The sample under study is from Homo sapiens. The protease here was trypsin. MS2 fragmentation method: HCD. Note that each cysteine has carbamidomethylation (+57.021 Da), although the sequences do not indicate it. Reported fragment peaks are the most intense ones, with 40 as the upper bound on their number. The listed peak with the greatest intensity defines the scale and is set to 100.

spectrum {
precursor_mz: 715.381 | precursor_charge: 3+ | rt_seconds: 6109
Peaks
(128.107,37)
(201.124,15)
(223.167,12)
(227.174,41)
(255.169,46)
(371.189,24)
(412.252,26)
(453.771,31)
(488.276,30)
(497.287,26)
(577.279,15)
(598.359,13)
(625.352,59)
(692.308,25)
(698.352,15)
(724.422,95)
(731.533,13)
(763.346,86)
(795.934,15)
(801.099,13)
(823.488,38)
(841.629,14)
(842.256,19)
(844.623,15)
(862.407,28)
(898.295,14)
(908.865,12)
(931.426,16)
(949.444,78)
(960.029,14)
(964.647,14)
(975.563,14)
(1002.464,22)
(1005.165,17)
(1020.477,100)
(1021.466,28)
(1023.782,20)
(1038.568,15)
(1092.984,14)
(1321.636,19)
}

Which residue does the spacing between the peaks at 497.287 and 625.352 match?
It works out to 128.065, which fits glutamine (Q) (residue mass 128.059).

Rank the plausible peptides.
[+42.0106]-LVLEQVVTSIASVADTAEEK, near certain, 99%

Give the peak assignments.
577.279,y5
692.308,y6
763.346,y7
862.407,y8
949.444,y9
1020.477,y10
1321.636,y13
255.169,b2
497.287,b4
625.352,b5
724.422,b6
823.488,b7
931.426,y9-H2O
1002.464,y10-H2O
128.107,a1
227.174,a2
201.124,VT internal
371.189,LEQ internal

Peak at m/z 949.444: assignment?
You are looking at y9 at m/z 949.444, which corresponds to the last 9 residues (SVADTAEEK), charge 1+.